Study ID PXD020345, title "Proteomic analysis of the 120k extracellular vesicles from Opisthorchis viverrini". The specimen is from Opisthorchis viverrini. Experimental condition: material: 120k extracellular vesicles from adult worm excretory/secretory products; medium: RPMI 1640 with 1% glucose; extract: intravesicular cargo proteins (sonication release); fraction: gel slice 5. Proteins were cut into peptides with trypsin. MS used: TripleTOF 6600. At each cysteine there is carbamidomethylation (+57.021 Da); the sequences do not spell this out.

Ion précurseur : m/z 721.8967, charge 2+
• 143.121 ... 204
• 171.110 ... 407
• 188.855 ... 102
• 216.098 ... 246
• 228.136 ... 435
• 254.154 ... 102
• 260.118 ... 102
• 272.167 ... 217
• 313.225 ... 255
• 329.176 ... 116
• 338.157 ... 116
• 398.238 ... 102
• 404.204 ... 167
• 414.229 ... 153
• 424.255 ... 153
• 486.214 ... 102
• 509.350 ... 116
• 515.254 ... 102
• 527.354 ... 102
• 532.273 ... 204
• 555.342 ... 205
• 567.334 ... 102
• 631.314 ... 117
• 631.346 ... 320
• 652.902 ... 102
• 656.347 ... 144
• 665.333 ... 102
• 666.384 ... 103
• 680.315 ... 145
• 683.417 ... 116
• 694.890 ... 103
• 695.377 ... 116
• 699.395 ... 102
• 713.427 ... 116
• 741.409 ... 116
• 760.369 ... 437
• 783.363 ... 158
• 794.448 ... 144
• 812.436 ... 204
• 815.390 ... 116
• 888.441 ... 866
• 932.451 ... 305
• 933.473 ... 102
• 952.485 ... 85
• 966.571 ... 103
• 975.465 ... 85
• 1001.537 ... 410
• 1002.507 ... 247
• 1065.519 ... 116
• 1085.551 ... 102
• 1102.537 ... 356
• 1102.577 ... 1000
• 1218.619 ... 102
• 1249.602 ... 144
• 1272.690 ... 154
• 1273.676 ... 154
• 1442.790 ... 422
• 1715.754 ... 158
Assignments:
404.204  y3 +QEK
532.273  y4 +Q
631.346  y5 +V
760.369  y6 +E
888.441  y7 +Q
1001.537  y8 +I
1102.577  y9 +T
1272.690  y11 +GL
171.110  b2 +GL
228.136  b3 +G
555.342  b6 +LTI
683.417  b7 +Q
812.436  b8 +E
515.254  y4-NH3
1085.551  y9-NH3
424.255  b5-H2O
666.384  b7-NH3
794.448  b8-H2O
143.121  a2
527.354  a6
1442.790  prec
1273.676  y11 isotope
Match: GLGLTIQEVQQEK
Confidence: very strong
Modifications: none
Formula: C62H107N17O22
Calculated mass: 1441.7777 Da
Precursor mass error: +0.8 ppm
Share of listed intensity explained: 56%
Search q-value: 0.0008
Protein match: EF hand (X801_02607, A0A1S8X4V2)